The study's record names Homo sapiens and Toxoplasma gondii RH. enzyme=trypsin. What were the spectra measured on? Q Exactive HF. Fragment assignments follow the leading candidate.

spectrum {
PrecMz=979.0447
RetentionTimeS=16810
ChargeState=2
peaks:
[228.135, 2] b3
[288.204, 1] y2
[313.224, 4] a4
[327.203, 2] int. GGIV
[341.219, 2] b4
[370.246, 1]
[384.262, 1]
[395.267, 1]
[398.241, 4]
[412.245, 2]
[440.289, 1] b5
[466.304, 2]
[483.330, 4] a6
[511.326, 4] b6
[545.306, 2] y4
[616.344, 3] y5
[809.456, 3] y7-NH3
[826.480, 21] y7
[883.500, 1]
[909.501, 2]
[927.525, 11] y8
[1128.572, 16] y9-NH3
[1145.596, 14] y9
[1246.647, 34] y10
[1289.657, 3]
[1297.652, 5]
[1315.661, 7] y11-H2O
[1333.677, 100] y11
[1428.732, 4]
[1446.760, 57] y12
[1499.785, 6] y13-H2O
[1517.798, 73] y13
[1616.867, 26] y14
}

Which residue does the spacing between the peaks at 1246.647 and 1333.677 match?
Measured gap 87.030 versus residue mass 87.032: a match to serine (S).

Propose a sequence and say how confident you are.
LGGIVALSTW(diox)TPLAQELR (0.90)

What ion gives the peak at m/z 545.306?
You are looking at y4 at m/z 545.306, which corresponds to the last 4 residues (QELR), charge 1+.

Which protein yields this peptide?
Phospholipase/carboxylesterase (TGVEG_228290, V5BB34, Toxoplasma gondii), residues 345 to 362; number of other genes with the same peptide: 1.

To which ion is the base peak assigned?
The signal at m/z 1333.677 is annotated y11: the last 11 residues (STWTPLAQELR), charge 1+.